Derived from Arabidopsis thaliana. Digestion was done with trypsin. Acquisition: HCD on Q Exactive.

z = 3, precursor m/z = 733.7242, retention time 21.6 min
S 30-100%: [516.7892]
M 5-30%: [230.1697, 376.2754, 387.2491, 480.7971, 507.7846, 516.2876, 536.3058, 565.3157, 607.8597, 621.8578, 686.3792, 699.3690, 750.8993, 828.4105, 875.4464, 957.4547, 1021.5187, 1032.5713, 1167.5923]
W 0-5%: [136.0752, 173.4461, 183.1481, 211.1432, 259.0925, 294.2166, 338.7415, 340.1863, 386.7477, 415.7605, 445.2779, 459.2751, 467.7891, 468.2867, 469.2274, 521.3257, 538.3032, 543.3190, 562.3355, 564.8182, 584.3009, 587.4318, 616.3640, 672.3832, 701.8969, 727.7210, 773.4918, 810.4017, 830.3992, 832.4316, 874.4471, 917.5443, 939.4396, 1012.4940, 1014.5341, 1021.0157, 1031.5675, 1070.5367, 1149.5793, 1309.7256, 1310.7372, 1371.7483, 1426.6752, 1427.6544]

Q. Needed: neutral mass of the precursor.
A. In daltons, 2198.151, from (m/z − 1.00728) × 3.

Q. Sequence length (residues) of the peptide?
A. Length: 13 residues.

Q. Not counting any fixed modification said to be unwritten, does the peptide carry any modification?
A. Yes (a TMT 6/10/11-plex tag on the N-terminus, a TMT 6/10/11-plex tag on K1, carbamidomethylation on C12 and a TMT 6/10/11-plex tag on K13).

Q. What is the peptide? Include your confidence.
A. (+229.16)-K(+229.16)ADGSDPLEEYC(+57.02)K(+229.16) 99%

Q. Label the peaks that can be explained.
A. y1 376.2754, y2 536.3058, y3 699.3690, y4 828.4105, y5 957.4547, y6 1070.5367, y7 1167.5923, y7^2 584.3009, y10 1426.6752, b1 587.4318, b1^2 294.2166, b3 773.4918, b3^2 387.2491, b4^2 415.7605, b5 917.5443, b5^2 459.2751, b6 1032.5713, b6^2 516.7892, b7^2 565.3157, b8^2 621.8578, b9 1371.7483, b9^2 686.3792, b10^2 750.8993, b11^2 832.4316, y4-H2O 810.4017, y5-H2O 939.4396, y7-H2O 1149.5793, b6-H2O^2 507.7846, prec-H2O^3 727.7210, PL-CO internal 183.1481, PL internal 211.1432, EE internal 259.0925, PLE internal 340.1863, PLEE internal 469.2274, Imm-Y 136.0752, whole tag 230.1697

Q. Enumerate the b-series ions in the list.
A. b1, b3, b4, b5, b6, b7, b8, b9, b10 and b11.